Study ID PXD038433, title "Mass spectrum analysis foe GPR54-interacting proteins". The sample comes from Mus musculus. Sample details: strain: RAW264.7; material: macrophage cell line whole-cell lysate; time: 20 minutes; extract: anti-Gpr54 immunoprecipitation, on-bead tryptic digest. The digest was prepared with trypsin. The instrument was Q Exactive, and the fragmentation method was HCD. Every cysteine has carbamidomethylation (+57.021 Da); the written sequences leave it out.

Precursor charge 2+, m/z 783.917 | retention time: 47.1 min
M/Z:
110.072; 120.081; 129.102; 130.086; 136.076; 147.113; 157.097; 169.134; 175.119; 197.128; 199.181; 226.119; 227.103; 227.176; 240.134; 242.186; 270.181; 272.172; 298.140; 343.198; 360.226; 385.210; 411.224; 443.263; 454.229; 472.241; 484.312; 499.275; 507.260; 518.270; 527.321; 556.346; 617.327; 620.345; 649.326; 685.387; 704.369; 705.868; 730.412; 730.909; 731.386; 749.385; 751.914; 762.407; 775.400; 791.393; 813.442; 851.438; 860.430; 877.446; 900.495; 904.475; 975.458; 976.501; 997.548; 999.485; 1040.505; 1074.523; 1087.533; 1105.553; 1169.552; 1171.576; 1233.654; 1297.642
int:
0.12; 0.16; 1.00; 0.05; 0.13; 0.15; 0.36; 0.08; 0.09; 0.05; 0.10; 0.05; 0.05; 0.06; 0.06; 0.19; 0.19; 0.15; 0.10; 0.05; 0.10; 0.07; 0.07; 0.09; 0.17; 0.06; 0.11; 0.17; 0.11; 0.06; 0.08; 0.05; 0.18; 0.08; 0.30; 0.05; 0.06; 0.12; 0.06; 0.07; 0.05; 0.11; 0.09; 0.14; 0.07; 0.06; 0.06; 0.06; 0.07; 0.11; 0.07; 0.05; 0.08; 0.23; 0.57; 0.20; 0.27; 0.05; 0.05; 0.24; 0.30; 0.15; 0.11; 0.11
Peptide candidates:
1. [+43.0058]-LLKEYQELM[+15.9949]NVK | 0.90
Elemental formula: C69H115N17O22S | Calculated monoisotopic mass: 1565.8123 Da | Matched intensity: 56% | Measured neutral mass: 1565.819 Da
Assigned peaks: 129.102 -> a1 | 130.086 -> y1-NH3 | 136.076 -> immonium Y | 147.113 -> y1 | 157.097 -> b1 | 242.186 -> a2 | 270.181 -> b2 | 343.198 -> y3-NH3 | 360.226 -> y3 | 443.263 -> y4-CH4SO | 507.260 -> y4 | 527.321 -> b4 | 556.346 -> y5-CH4SO | 617.327 -> y10-CH4SO^2 | 620.345 -> y5 | 649.326 -> y10^2 | 685.387 -> y6-CH4SO | 705.868 -> y11^2 | 749.385 -> y6 | 751.914 -> precursor-CH4SO^2 | 775.400 -> precursor-NH3^2 | 813.442 -> y7-CH4SO | 877.446 -> y7 | 1040.505 -> y8 | 1105.553 -> y9-CH4SO | 1169.552 -> y9 | 1233.654 -> y10-CH4SO | 1297.642 -> y10